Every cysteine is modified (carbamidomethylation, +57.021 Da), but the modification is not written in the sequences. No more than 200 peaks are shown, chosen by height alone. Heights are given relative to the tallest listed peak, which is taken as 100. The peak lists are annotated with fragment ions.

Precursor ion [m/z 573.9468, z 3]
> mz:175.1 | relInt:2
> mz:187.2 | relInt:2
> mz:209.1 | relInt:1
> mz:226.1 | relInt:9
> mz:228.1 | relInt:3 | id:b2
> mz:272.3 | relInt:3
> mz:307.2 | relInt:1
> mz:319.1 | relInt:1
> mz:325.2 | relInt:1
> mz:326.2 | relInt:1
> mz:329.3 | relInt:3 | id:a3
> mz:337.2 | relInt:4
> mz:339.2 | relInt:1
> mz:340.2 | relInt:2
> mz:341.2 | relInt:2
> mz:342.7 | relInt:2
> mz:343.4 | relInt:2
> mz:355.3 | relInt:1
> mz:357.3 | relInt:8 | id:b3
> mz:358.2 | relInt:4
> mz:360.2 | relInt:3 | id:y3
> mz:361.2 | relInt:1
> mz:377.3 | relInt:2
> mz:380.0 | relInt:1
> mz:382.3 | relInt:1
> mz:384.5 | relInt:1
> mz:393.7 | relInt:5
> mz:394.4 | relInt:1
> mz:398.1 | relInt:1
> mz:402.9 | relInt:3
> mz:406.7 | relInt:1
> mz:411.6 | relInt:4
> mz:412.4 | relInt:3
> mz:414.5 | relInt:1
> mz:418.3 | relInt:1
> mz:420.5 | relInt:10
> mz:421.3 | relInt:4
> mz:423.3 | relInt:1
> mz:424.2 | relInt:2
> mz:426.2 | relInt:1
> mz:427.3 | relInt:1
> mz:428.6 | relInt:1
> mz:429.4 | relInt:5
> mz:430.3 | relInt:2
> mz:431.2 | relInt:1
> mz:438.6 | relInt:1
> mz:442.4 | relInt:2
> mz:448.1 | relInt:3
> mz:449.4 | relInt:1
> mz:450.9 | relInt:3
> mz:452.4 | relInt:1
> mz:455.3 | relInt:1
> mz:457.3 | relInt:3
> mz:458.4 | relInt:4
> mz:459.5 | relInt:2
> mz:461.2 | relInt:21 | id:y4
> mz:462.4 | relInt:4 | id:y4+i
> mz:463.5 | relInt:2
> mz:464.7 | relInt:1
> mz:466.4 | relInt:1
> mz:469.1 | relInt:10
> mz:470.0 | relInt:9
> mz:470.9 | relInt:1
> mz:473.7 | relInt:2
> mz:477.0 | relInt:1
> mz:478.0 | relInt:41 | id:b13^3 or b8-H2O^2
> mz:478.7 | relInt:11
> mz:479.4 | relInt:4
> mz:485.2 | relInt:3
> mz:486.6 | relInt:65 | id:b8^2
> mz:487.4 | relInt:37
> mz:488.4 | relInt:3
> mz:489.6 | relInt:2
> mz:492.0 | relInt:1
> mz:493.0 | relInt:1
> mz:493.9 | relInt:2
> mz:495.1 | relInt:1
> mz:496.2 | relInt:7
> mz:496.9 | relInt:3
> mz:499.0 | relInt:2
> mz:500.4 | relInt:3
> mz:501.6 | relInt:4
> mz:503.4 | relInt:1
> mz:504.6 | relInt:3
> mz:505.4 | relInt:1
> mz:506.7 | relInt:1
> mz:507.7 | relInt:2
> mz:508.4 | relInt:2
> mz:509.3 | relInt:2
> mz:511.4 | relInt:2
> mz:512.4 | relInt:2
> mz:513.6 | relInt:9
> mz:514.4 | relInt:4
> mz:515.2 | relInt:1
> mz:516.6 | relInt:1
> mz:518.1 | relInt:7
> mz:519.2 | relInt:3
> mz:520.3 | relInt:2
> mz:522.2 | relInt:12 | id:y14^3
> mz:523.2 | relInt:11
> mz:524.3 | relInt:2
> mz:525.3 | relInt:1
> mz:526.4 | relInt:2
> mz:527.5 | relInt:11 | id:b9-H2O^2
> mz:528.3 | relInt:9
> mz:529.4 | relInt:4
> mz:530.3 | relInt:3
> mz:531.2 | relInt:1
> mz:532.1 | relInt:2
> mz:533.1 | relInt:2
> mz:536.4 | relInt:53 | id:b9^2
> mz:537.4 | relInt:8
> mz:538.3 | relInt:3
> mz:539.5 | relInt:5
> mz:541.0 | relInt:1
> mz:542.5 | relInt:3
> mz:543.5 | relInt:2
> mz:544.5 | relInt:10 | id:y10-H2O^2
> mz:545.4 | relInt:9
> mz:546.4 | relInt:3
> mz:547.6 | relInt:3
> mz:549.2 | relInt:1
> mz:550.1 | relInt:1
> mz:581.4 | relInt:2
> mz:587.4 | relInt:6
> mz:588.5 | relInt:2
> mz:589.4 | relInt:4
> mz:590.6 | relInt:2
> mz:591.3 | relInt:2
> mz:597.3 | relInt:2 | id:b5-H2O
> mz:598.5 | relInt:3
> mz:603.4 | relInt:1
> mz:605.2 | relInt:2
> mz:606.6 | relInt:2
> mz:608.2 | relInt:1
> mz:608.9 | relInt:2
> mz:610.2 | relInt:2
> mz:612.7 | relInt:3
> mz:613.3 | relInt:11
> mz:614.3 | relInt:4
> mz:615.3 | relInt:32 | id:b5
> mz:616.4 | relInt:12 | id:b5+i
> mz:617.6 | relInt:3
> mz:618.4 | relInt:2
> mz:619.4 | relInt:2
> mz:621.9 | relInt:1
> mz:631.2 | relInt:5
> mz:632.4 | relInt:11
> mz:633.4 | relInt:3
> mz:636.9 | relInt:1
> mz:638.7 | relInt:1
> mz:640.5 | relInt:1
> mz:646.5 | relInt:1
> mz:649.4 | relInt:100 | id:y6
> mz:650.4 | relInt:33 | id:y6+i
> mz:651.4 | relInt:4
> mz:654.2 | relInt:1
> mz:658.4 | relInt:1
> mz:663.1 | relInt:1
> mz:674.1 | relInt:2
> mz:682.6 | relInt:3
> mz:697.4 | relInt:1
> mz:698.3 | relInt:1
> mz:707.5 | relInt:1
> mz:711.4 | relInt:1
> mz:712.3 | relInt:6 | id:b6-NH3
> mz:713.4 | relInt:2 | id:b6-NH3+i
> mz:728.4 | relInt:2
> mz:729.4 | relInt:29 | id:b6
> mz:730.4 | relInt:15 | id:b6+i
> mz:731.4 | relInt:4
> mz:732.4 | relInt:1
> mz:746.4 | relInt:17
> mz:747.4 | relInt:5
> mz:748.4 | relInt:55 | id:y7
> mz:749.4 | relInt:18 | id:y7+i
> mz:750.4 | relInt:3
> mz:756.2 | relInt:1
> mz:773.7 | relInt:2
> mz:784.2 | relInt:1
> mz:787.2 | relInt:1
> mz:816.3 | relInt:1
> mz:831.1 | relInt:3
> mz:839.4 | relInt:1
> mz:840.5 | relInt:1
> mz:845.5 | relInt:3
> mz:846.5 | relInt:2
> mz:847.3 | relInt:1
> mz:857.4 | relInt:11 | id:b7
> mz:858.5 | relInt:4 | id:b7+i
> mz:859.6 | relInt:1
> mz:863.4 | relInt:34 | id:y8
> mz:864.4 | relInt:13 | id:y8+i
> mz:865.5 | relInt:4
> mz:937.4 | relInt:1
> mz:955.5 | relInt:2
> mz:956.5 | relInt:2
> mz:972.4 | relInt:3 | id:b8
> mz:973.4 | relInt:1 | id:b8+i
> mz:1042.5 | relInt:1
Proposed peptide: RAEEENKDVSTTANR - confident, 99%
Modified residues: none
Precursor error: +0.1 ppm
Bond coverage: 10 of 14
Residues whose order the peaks leave open: S10-T11, A13-R15

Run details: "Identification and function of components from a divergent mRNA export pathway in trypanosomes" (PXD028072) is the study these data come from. Taxon: Trypanosoma cruzi Dm28c. The peptides come from proteins digested with trypsin. Mass spectrometer used: LTQ Orbitrap XL ETD. The fragment scans are low resolution (about ±0.5 m/z).